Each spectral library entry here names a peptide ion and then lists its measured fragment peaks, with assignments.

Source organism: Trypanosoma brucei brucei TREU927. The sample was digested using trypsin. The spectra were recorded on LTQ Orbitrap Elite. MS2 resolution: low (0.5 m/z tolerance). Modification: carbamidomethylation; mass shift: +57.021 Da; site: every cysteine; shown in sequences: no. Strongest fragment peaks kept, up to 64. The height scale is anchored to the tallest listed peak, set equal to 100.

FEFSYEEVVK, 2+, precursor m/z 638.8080
ion 186.0: 12 / ion 249.1: 35 a2 / ion 277.1: 62 b2 / ion 345.3: 5 y3 / ion 379.3: 4 / ion 406.4: 6 / ion 424.2: 10 b3 / ion 463.0: 4 / ion 470.4: 6 / ion 474.2: 7 y4 /
ion 491.6: 5 / ion 500.6: 5 / ion 509.2: 4 / ion 510.3: 4 / ion 511.3: 4 b4 / ion 570.4: 6 / ion 574.6: 15 / ion 580.6: 6 / ion 581.3: 3 / ion 585.0: 4 /
ion 589.5: 3 / ion 593.4: 4 / ion 598.1: 11 / ion 602.5: 5 / ion 603.3: 18 y5 / ion 604.4: 4 y5 13C / ion 607.3: 4 / ion 611.6: 5 / ion 612.6: 25 / ion 616.7: 5 /
ion 617.7: 5 / ion 618.4: 5 / ion 620.5: 8 / ion 621.4: 8 / ion 622.3: 12 / ion 624.4: 4 / ion 626.3: 26 / ion 627.3: 9 / ion 629.5: 25 / ion 630.3: 5 /
ion 631.8: 4 / ion 652.7: 5 / ion 671.7: 24 / ion 672.5: 8 / ion 714.1: 3 / ion 743.8: 11 / ion 752.0: 4 / ion 753.3: 24 / ion 753.9: 8 / ion 754.6: 5 /
ion 766.5: 14 y6 / ion 767.5: 8 y6 13C / ion 827.0: 26 / ion 827.9: 4 / ion 843.5: 3 / ion 853.4: 44 y7 / ion 854.5: 16 y7 13C / ion 870.2: 5 / ion 982.5: 4 y8-H2O / ion 1000.6: 100 y8 /
ion 1001.6: 43 y8 13C / ion 1129.7: 7 y9 / ion 1130.6: 5 / ion 1131.7: 3
Estimated confidence: 99%

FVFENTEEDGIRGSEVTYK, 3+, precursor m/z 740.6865
ion 219.1: 6 a2 / ion 247.1: 4 b2 / ion 277.2: 2 / ion 523.3: 1 / ion 555.5: 3 y10²⁺ / ion 581.2: 3 / ion 581.9: 2 / ion 613.2: 2 / ion 647.6: 1 / ion 653.0: 9 y17-H2O³⁺ /
ion 653.7: 2 / ion 655.0: 2 / ion 658.9: 20 y17³⁺ / ion 678.0: 1 / ion 682.3: 1 / ion 686.1: 2 / ion 686.8: 1 / ion 691.9: 1 / ion 722.6: 2 / ion 726.0: 1 /
ion 729.2: 2 / ion 731.7: 1 / ion 792.7: 6 y14²⁺ / ion 793.6: 1 / ion 840.7: 3 / ion 841.7: 2 / ion 849.6: 21 y15²⁺ / ion 850.5: 3 / ion 904.9: 2 / ion 905.6: 2 /
ion 906.2: 2 / ion 914.2: 15 y16²⁺ / ion 915.1: 5 / ion 969.9: 2 / ion 970.9: 1 / ion 978.7: 9 y17-H2O²⁺ / ion 979.6: 7 / ion 980.6: 1 / ion 987.7: 100 y17²⁺ / ion 988.5: 32 /
ion 1037.3: 2
Estimated confidence: 99%

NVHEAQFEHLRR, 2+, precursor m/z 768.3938
ion 333.1: 5 / ion 351.2: 4 b3 / ion 394.3: 2 / ion 407.2: 3 / ion 463.3: 2 b4-NH3 / ion 480.3: 9 b4 / ion 529.0: 11 y8²⁺ / ion 534.2: 2 b5-NH3 / ion 551.3: 4 b5 / ion 564.5: 3 y4-NH3 /
ion 575.5: 2 / ion 581.4: 15 y4 / ion 582.4: 4 y4 13C / ion 584.1: 2 / ion 631.9: 5 / ion 632.5: 2 / ion 644.6: 6 / ion 653.3: 9 / ion 654.0: 6 / ion 662.1: 7 /
ion 679.5: 4 b6 / ion 681.5: 4 / ion 690.3: 6 / ion 693.6: 2 / ion 703.5: 3 / ion 711.8: 4 / ion 716.5: 2 / ion 717.1: 3 / ion 721.2: 5 / ion 729.8: 3 /
ion 730.5: 5 / ion 737.1: 3 / ion 738.6: 15 / ion 742.7: 5 / ion 745.3: 2 / ion 747.6: 4 / ion 750.3: 8 / ion 751.2: 30 / ion 752.0: 10 / ion 758.7: 12 /
ion 760.0: 100 / ion 760.9: 2 / ion 826.5: 3 b7 / ion 840.6: 3 / ion 841.6: 2 / ion 900.6: 2 / ion 938.5: 5 b8-NH3 / ion 955.4: 8 b8 / ion 956.6: 6 b8 13C / ion 968.6: 3 y7-NH3 /
ion 996.7: 3 / ion 1039.0: 2 / ion 1039.8: 6 / ion 1040.7: 2 / ion 1056.6: 6 y8 / ion 1057.6: 3 y8 13C / ion 1125.7: 2 / ion 1168.6: 4 y9-NH3 / ion 1344.7: 2 b11-NH3 / ion 1345.7: 2 /
ion 1361.8: 10 b11 / ion 1362.8: 7 b11 13C / ion 1379.8: 4 / ion 1380.8: 2
Estimated confidence: 99%